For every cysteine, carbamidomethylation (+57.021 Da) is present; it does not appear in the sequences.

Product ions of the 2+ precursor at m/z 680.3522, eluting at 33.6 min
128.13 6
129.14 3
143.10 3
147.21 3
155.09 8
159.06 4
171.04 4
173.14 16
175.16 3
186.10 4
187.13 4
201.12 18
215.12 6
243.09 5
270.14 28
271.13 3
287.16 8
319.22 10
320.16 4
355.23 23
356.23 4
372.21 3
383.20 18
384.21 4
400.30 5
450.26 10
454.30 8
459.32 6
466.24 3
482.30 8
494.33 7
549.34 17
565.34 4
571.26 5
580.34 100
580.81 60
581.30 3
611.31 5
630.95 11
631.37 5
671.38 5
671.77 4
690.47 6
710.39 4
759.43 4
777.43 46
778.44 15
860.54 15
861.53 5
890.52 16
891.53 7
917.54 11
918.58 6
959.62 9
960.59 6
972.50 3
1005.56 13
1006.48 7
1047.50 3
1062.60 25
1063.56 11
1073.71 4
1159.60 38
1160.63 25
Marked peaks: 175.16 is y(1)+ +R, 319.22 is y(3)+ +GS, 450.26 is y(4)+ +M, 549.34 is y(5)+ +V, 777.43 is y(7)+ +VE, 890.52 is y(8)+ +I, 1005.56 is y(9)+ +D, 1062.60 is y(10)+ +G, 1159.60 is y(11)+ +P, 580.34 is y(11)++, 630.95 is y(12)++ +T, 201.12 is b(2)+ +VT, 355.23 is b(4)+ +PG, 759.43 is y(7)-H2O+, 565.34 is b(6)-H2O+, 173.14 is a(2)+, 270.14 is a(3)+, 671.38 is precursor-H2O++, 356.23 is b(4)+ iso1, 778.44 is y(7)+ iso1, 891.53 is y(8)+ iso1, 1006.48 is y(9)+ iso1, 1063.56 is y(10)+ iso1, 1160.63 is y(11)+ iso1
Proposed sequence: VTPGDIVEVMGSR (confident, 99%)
Modifications: none | Formula: C57H98N16O20S | Matched intensity: 62% | From protein: AAA family ATPase, CDC48 subfamily (Nmar_1223, A9A5W4) | Precursor neutral mass: 1358.690 Da | Residues whose order the peaks leave open: V7-E8, G11-S12

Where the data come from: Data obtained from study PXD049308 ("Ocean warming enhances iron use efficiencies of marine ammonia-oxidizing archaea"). The sample under study is from Nitrosopumilus maritimus SCM1. Sample details: strain: SCM1; material: whole cells; medium: trace metal clean medium with 1 mM ammonia. Proteins were proteolysed with trypsin. Run on Orbitrap Fusion. Low-resolution MS/MS; allow 0.5 m/z on fragment masses.